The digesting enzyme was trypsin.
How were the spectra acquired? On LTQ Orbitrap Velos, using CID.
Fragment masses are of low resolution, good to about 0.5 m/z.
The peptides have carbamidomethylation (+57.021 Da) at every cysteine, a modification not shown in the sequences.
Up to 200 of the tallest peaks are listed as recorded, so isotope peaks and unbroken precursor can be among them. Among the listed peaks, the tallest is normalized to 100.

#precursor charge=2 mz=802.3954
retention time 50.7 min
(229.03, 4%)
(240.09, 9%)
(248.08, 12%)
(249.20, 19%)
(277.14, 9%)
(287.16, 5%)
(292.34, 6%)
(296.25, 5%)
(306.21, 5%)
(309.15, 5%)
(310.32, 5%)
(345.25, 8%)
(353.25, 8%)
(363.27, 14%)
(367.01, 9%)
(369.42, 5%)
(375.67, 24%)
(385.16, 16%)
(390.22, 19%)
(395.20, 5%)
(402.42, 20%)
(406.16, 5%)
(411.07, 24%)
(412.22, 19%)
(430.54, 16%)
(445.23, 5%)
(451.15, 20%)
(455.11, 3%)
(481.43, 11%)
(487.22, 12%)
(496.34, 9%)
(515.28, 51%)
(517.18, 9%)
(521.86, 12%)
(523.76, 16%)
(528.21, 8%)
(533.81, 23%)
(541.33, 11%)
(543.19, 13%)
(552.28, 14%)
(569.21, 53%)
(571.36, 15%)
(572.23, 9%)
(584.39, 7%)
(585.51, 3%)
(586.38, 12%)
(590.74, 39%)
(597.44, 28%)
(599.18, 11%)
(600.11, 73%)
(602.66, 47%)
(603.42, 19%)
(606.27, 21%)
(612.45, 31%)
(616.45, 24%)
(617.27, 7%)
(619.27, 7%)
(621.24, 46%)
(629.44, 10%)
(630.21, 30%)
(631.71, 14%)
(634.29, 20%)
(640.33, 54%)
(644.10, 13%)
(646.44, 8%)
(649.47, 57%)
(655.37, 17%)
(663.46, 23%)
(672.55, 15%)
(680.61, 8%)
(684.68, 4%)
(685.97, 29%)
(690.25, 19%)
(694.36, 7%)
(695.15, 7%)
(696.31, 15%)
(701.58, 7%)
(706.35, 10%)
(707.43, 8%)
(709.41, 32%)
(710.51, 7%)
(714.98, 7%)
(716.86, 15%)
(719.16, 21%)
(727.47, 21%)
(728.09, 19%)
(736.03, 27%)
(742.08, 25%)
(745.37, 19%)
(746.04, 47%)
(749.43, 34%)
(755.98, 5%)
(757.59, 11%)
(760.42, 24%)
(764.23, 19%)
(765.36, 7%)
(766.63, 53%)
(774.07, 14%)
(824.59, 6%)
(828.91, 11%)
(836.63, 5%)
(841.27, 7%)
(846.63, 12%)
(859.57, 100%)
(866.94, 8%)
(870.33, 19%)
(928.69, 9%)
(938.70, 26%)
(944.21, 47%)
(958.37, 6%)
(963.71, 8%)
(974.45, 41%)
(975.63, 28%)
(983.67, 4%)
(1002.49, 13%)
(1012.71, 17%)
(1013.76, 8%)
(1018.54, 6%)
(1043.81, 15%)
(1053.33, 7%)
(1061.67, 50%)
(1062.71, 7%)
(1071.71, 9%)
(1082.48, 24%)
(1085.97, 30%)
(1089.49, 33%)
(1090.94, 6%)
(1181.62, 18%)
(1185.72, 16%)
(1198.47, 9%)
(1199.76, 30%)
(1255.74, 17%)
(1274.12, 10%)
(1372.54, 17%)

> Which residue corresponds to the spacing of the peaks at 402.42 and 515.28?
With a residue mass of 113.08, leucine or isoleucine (L/I) matches the gap of 112.86.

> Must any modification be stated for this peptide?
No modifications to list.

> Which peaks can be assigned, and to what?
{"345.25": "y3", "402.42": "y4", "515.28": "y5", "602.66": "y6", "859.57": "y8", "430.54": "y8 2+", "974.45": "y9", "1061.67": "y10", "1198.47": "y11", "600.11": "y11 2+", "746.04": "y13 2+", "277.14": "b2", "406.16": "b3", "543.19": "b4", "630.21": "b5", "745.37": "b6", "1002.49": "b8", "1089.49": "b9", "1372.54": "b12", "584.39": "y6-H2O", "1181.62": "y11-NH3", "612.45": "b5-H2O", "727.47": "b6-H2O", "249.20": "a2", "975.63": "y9 iso1", "1062.71": "y10 iso1"}

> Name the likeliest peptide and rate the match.
IYEHSDAWSLGIGR, 99%